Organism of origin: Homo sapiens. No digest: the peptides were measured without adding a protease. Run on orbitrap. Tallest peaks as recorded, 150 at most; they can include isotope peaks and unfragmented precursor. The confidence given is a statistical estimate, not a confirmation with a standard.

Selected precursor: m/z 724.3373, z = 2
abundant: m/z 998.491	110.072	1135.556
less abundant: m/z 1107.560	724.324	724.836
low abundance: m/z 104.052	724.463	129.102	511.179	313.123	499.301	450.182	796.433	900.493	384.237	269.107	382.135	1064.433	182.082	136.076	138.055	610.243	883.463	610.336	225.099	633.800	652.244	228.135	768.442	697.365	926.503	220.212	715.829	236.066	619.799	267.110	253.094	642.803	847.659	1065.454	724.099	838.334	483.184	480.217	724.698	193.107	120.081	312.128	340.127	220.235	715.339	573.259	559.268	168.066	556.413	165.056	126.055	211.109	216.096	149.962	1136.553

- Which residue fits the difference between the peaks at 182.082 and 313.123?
  The gap amounts to 131.041; the matching residue is methionine (M) at residue mass 131.040.

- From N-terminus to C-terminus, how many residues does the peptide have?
  It contains 12 residues.

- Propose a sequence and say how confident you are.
  VQRPESVSDHMY
Chance of being right: 99%

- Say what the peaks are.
  998.491 b9; 110.072 immonium H; 1135.556 b10; 1107.560 a10; 104.052 immonium M; 313.123 y2; 450.182 y3; 796.433 b7; 384.237 b3; 269.107 internal HM; 1064.433 y9; 182.082 y1; 136.076 immonium Y; 883.463 b8; 610.336 b5; 225.099 internal DH-CO; 633.800 b11++; 652.244 y5; 228.135 b2; 768.442 a7; 697.365 b6; 715.829 precursor-NH3++; 253.094 internal DH; 838.334 y7; 340.127 internal SDH; 715.339 precursor-H2O++; 559.268 b10-H2O++; 211.109 b2-NH3; 1136.553 b10 isotope

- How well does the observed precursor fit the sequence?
  The deviation from the calculated m/z of 724.3354 is +2.7 ppm.